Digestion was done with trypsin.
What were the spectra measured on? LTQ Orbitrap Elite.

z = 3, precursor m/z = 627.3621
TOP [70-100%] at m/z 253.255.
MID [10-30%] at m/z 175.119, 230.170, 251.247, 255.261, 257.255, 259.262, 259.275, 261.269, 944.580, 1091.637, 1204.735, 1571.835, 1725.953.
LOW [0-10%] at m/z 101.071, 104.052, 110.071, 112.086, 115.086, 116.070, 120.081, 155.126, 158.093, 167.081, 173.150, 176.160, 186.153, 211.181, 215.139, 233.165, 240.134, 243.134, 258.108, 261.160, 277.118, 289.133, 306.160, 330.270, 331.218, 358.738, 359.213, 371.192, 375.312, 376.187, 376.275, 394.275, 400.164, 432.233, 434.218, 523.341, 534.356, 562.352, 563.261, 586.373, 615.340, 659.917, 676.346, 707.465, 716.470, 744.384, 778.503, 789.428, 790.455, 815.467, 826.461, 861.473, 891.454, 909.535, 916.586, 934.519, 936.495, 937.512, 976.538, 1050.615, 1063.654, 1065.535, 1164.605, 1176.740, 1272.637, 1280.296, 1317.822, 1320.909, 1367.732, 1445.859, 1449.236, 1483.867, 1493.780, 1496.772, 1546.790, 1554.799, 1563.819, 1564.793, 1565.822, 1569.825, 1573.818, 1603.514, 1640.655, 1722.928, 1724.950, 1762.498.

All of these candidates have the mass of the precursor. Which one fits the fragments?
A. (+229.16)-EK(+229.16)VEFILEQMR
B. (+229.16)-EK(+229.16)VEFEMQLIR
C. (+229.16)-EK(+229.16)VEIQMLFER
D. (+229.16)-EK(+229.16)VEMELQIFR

Candidate A: (+229.16)-EK(+229.16)VEFILEQMR. For the b and y ions, the match counts are 15 for A, 10 for B, 8 for C and 8 for D.

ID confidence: very strong, 99%
Annotation:
* 101.071 = Q immonium
* 104.052 = M immonium
* 112.086 = R-NH3 immonium
* 120.081 = F immonium
* 158.093 = y1-NH3
* 175.119 = y1
* 230.170 = whole tag
* 289.133 = y2-NH3
* 306.160 = y2
* 331.218 = a1
* 358.738 = b2++
* 359.213 = b1
* 371.192 = int LEQ
* 376.187 = int VEF
* 434.218 = y3
* 563.261 = y4
* 586.373 = int K(+229.16)VE
* 676.346 = y5
* 716.470 = b2
* 789.428 = y6
* 916.586 = a4
* 936.495 = y7
* 944.580 = b4
* 1065.535 = y8
* 1164.605 = y9
* 1176.740 = a6
* 1204.735 = b6
* 1317.822 = b7